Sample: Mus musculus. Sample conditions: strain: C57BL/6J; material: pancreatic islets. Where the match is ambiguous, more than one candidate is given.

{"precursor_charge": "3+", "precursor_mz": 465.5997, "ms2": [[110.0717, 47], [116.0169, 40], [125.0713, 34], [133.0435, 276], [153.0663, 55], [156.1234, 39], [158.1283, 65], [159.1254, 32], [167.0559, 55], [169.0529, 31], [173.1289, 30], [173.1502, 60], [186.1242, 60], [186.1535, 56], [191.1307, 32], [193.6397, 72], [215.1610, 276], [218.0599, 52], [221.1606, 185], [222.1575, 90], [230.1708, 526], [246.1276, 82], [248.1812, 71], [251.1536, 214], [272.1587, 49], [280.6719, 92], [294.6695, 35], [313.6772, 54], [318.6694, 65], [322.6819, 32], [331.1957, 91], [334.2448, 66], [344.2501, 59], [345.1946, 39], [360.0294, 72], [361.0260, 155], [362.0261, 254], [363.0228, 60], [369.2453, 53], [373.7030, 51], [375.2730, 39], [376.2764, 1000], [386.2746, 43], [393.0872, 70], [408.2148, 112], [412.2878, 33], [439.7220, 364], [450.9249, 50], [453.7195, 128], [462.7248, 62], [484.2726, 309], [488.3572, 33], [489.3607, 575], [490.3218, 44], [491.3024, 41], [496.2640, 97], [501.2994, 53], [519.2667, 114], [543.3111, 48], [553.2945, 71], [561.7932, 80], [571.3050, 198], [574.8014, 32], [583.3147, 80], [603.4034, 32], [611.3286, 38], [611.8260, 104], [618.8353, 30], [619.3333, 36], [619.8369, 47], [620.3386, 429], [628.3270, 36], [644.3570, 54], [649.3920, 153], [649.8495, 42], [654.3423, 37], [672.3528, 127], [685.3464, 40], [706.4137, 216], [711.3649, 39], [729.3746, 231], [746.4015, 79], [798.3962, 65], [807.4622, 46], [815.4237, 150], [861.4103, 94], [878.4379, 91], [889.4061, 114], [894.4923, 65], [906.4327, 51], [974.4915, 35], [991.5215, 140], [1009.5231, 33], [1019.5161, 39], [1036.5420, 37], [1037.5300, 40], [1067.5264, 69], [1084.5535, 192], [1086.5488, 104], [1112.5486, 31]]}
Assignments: y1 +K(+229.16) (376.2764); y2 +L (489.3607); y3 +C(+57.02) (649.3920); y4 +G (706.4137); y5 +T (807.4622); y6 +S (894.4923); y7 +N(+0.98) (1009.5231); b1 +(+229.16)-R (386.2746); b1 2+ (193.6397); b2 +N(+0.98) (501.2994); b2 2+ (251.1536); b3 2+ +S (294.6695); b4 2+ +T (345.1946); b5 +G (746.4015); b5 2+ (373.7030); b6 +C(+57.02) (906.4327); b6 2+ (453.7195); b7 +L (1019.5161); y7-H2O 2+ (496.2640); b2-NH3 (484.2726); b3-NH3 (571.3050); b4-NH3 (672.3528); b5-NH3 (729.3746); b6-NH3 (889.4061); a6 (878.4379); a7 (991.5215); imm C(cam) (133.0435); whole tag (230.1708)
Possible identities:
1) (+229.16)-RN(+0.98)STGC(+57.02)LK(+229.16) - 99%
PTMs: a TMT 6/10/11-plex tag on the N-terminus, deamidation on N2, carbamidomethylation on C6 and a TMT 6/10/11-plex tag on K8
Calculated mass: 1393.7753 Da
Precursor mass error: +1.4 ppm
Explained intensity: 47%
Protein match: Clusterin (Clu, Q06890)
Position in protein: 289-296
Organism: Mus musculus
Residues whose order the peaks leave open: none